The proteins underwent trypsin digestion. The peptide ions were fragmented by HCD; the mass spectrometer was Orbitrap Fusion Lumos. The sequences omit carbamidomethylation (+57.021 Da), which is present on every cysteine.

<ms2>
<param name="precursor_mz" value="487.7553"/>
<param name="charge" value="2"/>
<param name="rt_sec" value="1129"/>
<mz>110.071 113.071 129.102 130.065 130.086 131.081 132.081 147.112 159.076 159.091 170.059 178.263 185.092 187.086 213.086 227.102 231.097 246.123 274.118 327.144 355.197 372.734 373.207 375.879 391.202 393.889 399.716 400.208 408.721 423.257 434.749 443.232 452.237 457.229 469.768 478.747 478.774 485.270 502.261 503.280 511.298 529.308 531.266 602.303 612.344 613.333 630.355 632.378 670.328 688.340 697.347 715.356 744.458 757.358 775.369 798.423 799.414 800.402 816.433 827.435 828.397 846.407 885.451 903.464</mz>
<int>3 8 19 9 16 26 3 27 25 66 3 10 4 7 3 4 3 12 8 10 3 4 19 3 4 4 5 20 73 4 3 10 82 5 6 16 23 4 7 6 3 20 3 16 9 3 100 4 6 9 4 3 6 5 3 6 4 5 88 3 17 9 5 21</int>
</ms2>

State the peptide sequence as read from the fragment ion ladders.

Precursor m/z = 487.7553, charge = 2+, neutral mass = 973.496 Da.

y ladder as read from the C-terminus, with water plus a proton (19.018) as the base:
y1 147.112: +128.094 = K
y3 373.207: +226.095 = a gap consistent with E + P
y4 529.308: +156.101 = R
y5 630.355: +101.047 = T
y6 816.433: +186.078 = W
y7 903.464: +87.031 = S
End of the y ladder to MH+: 71.04 = A

b ions: N-terminus first, starting mass one proton (1.007):
b2 159.076: +158.069 = a gap consistent with A + S, or G + T
b(n) 602.303: +443.227 = a gap that this step does not resolve
b(n) 828.397: +226.094 = a gap consistent with E + P
Gap between the last b ion and the whole peptide (MH+, less water): 128.10 = K

Combined: ASWTR<226.094>K. These steps give only the mass of each gap.

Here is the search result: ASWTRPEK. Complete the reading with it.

PE weighs 226.095, for the gap of 226.094.
Its calculated mass is 973.498 Da, and the precursor gives 973.496.

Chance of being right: 0.99
Matched peaks:
ion	m/z
y_1-H2O	129.10
y_1-NH3	130.09
a_2	131.08
y_1	147.11
b_2	159.08
immonium W	159.09
internal-PE	227.10
internal-SW-CO	246.12
internal-SW	274.12
b_3-H2O	327.14
y_3-H2O	355.20
y_3	373.21
y_6-H2O++	399.72
y_6-NH3++	400.21
y_6++	408.72
y_7-H2O++	443.23
y_7++	452.24
precursor-H2O++	478.75
y_4-H2O	511.30
y_4	529.31
internal-SWTR	531.27
b_5	602.30
y_5-H2O	612.34
y_5-NH3	613.33
y_5	630.36
y_6-H2O	798.42
y_6-NH3	799.41
a_7	800.40
y_6	816.43
b_7	828.40
y_7-H2O	885.45
y_7	903.46